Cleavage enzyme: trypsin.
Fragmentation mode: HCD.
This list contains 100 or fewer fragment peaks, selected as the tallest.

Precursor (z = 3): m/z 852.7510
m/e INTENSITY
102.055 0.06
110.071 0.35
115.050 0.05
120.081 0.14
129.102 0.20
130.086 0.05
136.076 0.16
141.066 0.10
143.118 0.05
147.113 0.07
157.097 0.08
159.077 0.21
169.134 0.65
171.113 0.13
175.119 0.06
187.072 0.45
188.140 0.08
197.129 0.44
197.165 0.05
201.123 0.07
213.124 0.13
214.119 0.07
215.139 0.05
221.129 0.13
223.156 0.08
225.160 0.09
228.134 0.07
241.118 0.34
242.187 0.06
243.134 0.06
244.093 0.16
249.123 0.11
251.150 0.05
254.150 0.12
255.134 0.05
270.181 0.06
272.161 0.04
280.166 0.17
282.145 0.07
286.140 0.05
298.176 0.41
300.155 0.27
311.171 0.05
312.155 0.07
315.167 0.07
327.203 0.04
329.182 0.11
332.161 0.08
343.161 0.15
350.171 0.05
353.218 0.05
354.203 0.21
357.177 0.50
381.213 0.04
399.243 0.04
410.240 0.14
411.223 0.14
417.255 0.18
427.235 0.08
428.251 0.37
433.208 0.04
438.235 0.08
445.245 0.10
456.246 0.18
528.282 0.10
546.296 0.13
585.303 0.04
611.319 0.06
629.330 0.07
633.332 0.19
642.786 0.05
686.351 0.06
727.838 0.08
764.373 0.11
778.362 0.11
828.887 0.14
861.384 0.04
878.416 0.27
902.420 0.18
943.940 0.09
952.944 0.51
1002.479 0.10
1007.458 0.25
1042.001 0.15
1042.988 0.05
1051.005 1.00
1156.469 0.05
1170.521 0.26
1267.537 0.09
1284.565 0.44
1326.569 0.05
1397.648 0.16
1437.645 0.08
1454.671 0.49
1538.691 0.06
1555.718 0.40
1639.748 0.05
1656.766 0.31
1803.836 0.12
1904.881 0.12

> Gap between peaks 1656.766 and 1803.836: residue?
Subtraction gives 147.070, which matches the residue mass of phenylalanine (F) (147.068).

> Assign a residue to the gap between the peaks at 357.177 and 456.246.
The match is valine (V): gap 99.069, residue mass 99.068.

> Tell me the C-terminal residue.
K = lysine.

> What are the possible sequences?
1) GELGVPVTFTTGLNYENMSENRK | 0.99

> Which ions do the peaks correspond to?
1051.005 y18 2+ | 169.134 int(VP-CO) | 952.944 y16 2+ | 357.177 b4 | 1454.671 y12 | 187.072 b2 | 1284.565 y10 | 197.129 int(VP) | 298.176 int(PVT) | 1555.718 y13 | 428.251 a5 | 1656.766 y14 | 878.416 y7 | 300.155 b3 | 1170.521 y9 | 1007.458 y8 | 159.077 a2 | 129.102 y1-H2O | 633.332 y5 | 902.420 y15 2+ | 417.255 y3 | 456.246 b5 | 280.166 int(PVT-H2O) | 244.093 int(EN) | 1397.648 y11 | 136.076 Imm-Y | 1042.001 y18-H2O 2+ | 828.887 y14 2+ | 120.081 Imm-F | 221.129 int(TF-CO) | 171.113 int(LG) | 546.296 y4 | 1904.881 y16 | 1803.836 y15 | 254.150 int(GVP) | 764.373 y6 | 329.182 a4 | 778.362 y13 2+ | 249.123 int(TF) | 445.245 int(PVTF) | 1002.479 y17 2+ | 1267.537 y10-NH3 | 943.940 y16-H2O 2+ | 157.097 int(GV) | 438.235 b5-H2O | 332.161 int(TFT-H2O) | 1437.645 y12-NH3 | 727.838 y12 2+ | 282.145 b3-H2O | 201.123 int(VT) | 147.113 y1 | 228.134 int(LN) | 243.134 int(EL) | 102.055 Imm-E | 1538.691 y13-NH3 | 270.181 int(LGV) | 215.139 int(EL-CO) | 353.218 int(GVPV) | 1639.748 y14-NH3 | 143.118 int(LG-CO) | 642.786 y10 2+ | 350.171 int(TFT) | 130.086 y1-NH3 | 861.384 y7-NH3 | 272.161 a3

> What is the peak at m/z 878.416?
m/z 878.416 corresponds to y7, i.e. the last 7 residues (NMSENRK), charge 1+.

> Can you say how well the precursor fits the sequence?
That is an error of -0.6 ppm, since the calculated m/z is 852.7515.

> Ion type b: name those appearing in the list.
b2, b3, b4 and b5.